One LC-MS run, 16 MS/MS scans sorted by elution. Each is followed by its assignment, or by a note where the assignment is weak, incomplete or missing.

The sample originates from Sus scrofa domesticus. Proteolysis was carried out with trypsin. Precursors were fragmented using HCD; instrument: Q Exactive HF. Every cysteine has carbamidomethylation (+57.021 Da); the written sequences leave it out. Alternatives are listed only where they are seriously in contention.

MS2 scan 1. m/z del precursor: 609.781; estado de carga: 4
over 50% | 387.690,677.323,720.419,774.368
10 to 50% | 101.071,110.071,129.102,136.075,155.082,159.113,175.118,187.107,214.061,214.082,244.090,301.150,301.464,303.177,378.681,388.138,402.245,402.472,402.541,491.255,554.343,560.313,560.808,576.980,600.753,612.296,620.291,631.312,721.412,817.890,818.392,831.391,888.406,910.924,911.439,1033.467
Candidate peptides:
  VSGDQQADTEMKEEQKNDVAGR with an M+1 precursor (high)
Matched intensity: 18%; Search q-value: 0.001
Marked peaks:
101.07  Imm-Q
159.11  a2
175.12  y1
187.11  b2
303.18  y3
402.25  y4
631.31  y6
817.89  y14++
818.39  y14++ isotope
910.92  y16++

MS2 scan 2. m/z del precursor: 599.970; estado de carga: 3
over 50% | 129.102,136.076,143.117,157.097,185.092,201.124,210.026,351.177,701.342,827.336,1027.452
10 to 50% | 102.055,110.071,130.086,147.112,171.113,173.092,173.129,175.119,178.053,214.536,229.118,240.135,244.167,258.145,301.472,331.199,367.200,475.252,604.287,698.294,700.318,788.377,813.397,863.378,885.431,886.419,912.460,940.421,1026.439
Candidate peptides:
  SPEKIEEVPSPEGSPSK with an M+1 precursor (very high)
Matched intensity: 40%; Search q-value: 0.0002
Marked peaks:
102.06  Imm-E
129.10  y1-H2O
130.09  y1-NH3
147.11  y1
157.10  a2
185.09  b2
331.20  y3
351.18  y7++
475.25  y5
604.29  y6
701.34  y7
788.38  y8
813.40  b7
885.43  y9
912.46  b8

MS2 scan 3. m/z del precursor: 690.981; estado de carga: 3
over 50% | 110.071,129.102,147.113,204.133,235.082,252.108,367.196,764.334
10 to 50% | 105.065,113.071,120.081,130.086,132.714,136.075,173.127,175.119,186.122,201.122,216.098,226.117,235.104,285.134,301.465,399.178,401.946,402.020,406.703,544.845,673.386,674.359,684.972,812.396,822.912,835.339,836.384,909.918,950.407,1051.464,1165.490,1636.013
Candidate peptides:
  NHFTVAQNERFDEDYGK with an M+1 precursor (high)
Matched intensity: 59%; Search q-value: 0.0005
Marked peaks:
110.07  Imm-H
120.08  Imm-F
129.10  y1-H2O
130.09  y1-NH3
136.08  Imm-Y
147.11  y1
173.13  internal-TV-CO
186.12  y2-H2O
201.12  internal-TV
204.13  y2
235.08  b2-NH3
252.11  b2
285.13  internal-HF
367.20  y3
399.18  b3
684.97  parent-NH3+++
836.38  y14++
909.92  y15++

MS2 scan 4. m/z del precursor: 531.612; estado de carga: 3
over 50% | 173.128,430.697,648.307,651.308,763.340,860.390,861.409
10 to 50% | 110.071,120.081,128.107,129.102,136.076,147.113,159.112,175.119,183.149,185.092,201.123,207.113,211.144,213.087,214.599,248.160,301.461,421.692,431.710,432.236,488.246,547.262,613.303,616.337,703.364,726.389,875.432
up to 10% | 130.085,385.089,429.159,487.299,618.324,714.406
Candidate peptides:
  ARQQELYSELQAR with an M+1 precursor (high)
Matched intensity: 11%; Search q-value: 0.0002
Marked peaks:
136.08  Imm-Y
175.12  y1
487.30  y4
613.30  b5
616.34  y5
703.36  y6
726.39  b6

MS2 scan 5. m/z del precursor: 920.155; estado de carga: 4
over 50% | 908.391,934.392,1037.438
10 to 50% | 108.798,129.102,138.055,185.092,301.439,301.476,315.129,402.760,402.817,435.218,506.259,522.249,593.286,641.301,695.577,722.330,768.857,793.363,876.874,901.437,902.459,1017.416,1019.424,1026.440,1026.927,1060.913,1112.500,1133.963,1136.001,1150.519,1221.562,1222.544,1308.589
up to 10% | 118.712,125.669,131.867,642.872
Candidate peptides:
  TEKFESQEGEKGDATDDPSSQTSALEDAEASGGSSK with an M+2 precursor (high)
Matched intensity: 71%; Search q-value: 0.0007
Marked peaks:
129.10  y1-H2O
185.09  internal-PS
315.13  internal-QEG
435.22  y5
506.26  b4
522.25  y6
593.29  y7
722.33  b6
793.36  y9
876.87  b16++
908.39  y10
934.39  b17++
1017.42  b19-H2O++
1019.42  b9-NH3
1026.44  b19++
1037.44  y11
1133.96  b21++
1150.52  y12
1221.56  y13
1308.59  y14

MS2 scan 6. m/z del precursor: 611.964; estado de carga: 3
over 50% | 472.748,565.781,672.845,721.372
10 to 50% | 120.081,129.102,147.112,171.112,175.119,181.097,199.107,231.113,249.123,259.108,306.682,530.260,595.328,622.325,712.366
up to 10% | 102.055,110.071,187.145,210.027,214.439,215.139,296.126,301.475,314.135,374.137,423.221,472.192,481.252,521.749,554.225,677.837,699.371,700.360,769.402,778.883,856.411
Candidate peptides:
  EFDPTIADASSSPPSRR with an M+1 precursor (very high)
Matched intensity: 80%; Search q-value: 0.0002
Marked peaks:
102.06  a1
120.08  Imm-F
171.11  internal-PT-CO
175.12  y1
181.10  internal-PT-H2O
187.15  internal-TI-CO
199.11  internal-PT
215.14  internal-TI
249.12  a2
259.11  b2-H2O
296.13  internal-DPT-H2O
306.68  y5++
314.14  internal-DPT
374.14  b3-H2O
472.75  y9++
481.25  y14+++
521.75  y10-NH3++
530.26  y10++
565.78  y11++
595.33  y5-NH3
622.33  y12++
672.85  y13++
712.37  y14-H2O++
721.37  y14++
778.88  y15++

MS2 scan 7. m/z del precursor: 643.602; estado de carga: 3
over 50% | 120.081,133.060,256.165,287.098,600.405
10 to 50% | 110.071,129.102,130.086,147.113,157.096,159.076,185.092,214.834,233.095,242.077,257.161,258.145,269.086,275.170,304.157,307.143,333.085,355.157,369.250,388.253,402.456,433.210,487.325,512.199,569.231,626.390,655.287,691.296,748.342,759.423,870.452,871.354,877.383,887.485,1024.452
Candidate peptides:
  DCGLTPFHESEYGQCK with an M+1 precursor (high)
Matched intensity: 26%; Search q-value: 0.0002
Marked peaks:
110.07  Imm-H
120.08  Imm-F
129.10  y1-H2O
130.09  y1-NH3
147.11  y1
307.14  y2
333.09  b3
569.23  y9++
655.29  y5
691.30  y11++
871.35  y7

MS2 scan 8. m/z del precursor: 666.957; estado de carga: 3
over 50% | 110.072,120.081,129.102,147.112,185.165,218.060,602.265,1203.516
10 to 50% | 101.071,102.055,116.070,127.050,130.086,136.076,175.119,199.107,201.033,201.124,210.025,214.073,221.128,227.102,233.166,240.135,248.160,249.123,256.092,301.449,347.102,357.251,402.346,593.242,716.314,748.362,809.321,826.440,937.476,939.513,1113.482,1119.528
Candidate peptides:
  GCEFISTPDQDHTDFTK with an M+1 precursor (high)
Matched intensity: 45%; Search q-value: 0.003
Marked peaks:
101.07  Imm-Q
102.06  Imm-E
110.07  Imm-H
116.07  y2-NH3++
120.08  Imm-F
129.10  y1-H2O
130.09  y1-NH3
147.11  y1
218.06  b2
248.16  y2
347.10  b3
602.27  y10++
748.36  y6
1203.52  y10

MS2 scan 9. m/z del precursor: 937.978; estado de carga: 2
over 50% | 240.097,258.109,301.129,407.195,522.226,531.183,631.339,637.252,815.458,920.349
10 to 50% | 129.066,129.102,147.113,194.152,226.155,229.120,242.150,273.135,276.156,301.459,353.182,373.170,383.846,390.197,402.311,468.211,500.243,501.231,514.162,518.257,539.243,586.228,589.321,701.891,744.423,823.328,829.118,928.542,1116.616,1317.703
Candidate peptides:
  EQLDASNSTIAILQNEK with an M+1 precursor (very high)
Matched intensity: 51%; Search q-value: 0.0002
Marked peaks:
129.10  y1-H2O
147.11  y1
240.10  b2-H2O
242.15  internal-QL
258.11  b2
276.16  y2
353.18  b3-H2O
373.17  y3-NH3
390.20  y3
468.21  b4-H2O
500.24  y4-H2O
501.23  y4-NH3
518.26  y4
539.24  b5-H2O
631.34  y5
744.42  y6
815.46  y7
928.54  y8
1116.62  y10
1317.70  y12

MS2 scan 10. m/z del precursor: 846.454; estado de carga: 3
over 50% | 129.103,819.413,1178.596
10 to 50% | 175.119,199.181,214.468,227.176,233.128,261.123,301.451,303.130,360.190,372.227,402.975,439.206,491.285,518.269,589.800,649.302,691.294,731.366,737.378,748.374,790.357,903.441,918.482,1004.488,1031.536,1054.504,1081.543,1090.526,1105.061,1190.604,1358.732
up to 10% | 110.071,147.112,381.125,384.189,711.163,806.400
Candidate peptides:
  LLTPGFHHDVLKPYVAVMANSAR with an M+1 precursor (high)
Matched intensity: 62%; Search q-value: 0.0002
Marked peaks:
110.07  Imm-H
175.12  y1
199.18  a2
227.18  b2
233.13  internal-PY-CO
261.12  internal-PY
360.19  internal-PYV
439.21  internal-PGFH
518.27  y5
589.80  y11++
649.30  y6
691.29  internal-PGFHHD
748.37  y7
819.41  y8
918.48  y9
1081.54  y10
1105.06  y20++
1178.60  y11

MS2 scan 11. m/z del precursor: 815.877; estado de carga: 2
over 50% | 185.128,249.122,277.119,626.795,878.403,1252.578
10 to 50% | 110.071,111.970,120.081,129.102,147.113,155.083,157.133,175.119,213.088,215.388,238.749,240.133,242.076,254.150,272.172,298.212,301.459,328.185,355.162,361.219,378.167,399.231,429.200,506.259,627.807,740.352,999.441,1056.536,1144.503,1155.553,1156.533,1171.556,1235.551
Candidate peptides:
  FETPGVMQFTSEEK with an M+1 precursor (high)
Matched intensity: 40%; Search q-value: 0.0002
Marked peaks:
120.08  Imm-F
129.10  y1-H2O
147.11  y1
249.12  a2
254.15  internal-PGV
277.12  b2
378.17  b3
626.80  y11++
740.35  y6
999.44  y8
1155.55  y10
1235.55  y11-NH3
1252.58  y11

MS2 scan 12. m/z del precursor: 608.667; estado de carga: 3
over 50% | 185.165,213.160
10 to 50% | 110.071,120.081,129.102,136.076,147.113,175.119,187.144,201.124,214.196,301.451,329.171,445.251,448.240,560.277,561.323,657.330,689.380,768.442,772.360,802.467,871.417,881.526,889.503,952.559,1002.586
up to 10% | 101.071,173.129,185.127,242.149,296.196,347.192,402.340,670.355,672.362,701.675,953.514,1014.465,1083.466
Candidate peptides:
  KPWIGSVLAVDPDAAQR with an M+1 precursor (very high)
Matched intensity: 24%; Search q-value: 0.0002
Marked peaks:
101.07  Imm-Q
175.12  y1
329.17  y6++
445.25  y4
560.28  y5
657.33  y6
768.44  b7
772.36  y7
871.42  y8
881.53  b8
952.56  b9

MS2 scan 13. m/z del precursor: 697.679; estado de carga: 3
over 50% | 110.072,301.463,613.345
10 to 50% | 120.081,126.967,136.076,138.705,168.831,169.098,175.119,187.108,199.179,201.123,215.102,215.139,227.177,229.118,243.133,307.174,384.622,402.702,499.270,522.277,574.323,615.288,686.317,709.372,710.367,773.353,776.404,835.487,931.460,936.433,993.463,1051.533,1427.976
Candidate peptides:
  ILLSVEPTDQ(deam)GCYPLNNR with an M+1 precursor (moderate)
  ILLSVEPTDQGCYPLNNR with an M+2 precursor (very low)
Deamidation and a 13C precursor both add about 1 Da.
Marked peaks (first sequence):
136.08  Imm-Y
175.12  y1
199.18  a2
227.18  b2
307.17  y5++
499.27  y4-NH3
613.35  y5
776.40  y6
835.49  b8-H2O
936.43  y7
993.46  y8

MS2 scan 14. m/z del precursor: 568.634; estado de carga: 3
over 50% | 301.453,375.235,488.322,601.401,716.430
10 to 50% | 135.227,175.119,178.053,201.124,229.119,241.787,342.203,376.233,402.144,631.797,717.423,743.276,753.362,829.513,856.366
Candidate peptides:
  GAGTDEETLIDIIVTR with an M+1 precursor (high)
Matched intensity: 65%; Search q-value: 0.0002
Marked peaks:
175.12  y1
201.12  internal-VT
229.12  internal-ID
342.20  internal-LID
375.24  y3
488.32  y4
601.40  y5
716.43  y6
829.51  y7
856.37  b9-H2O

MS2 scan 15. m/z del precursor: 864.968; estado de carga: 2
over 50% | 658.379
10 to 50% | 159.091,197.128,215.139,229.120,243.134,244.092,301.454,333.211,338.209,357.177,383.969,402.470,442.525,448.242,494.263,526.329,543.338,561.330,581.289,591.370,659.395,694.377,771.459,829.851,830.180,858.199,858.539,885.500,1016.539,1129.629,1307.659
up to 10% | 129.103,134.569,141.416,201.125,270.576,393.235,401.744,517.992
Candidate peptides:
  ELLDQLMNLPLDSVK with an M+1 precursor (very high)
Matched intensity: 61%; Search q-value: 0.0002
Marked peaks:
129.10  y1-H2O
201.13  internal-LD-CO
215.14  a2
229.12  internal-LD
243.13  b2
244.09  internal-DQ
333.21  y3
338.21  b3-H2O
357.18  internal-LDQ
448.24  y4
561.33  y5
581.29  b5-H2O
658.38  y6
694.38  b6-H2O
771.46  y7
885.50  y8
1016.54  y9
1129.63  y10

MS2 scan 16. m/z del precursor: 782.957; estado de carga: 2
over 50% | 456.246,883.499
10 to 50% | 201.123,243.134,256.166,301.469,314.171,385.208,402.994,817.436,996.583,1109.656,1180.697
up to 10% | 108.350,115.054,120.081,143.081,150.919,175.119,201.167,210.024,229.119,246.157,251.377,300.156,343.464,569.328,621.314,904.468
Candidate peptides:
  (carb)-VLEALIPLQGLEAR (high)
Matched intensity: 72%; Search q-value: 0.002
Marked peaks:
143.08  b1
175.12  y1
243.13  internal-LE
246.16  y2
256.17  b2
300.16  internal-GLE
314.17  internal-LEA
385.21  b3
456.25  b4
569.33  b5
883.50  y8
996.58  y9
1180.70  y11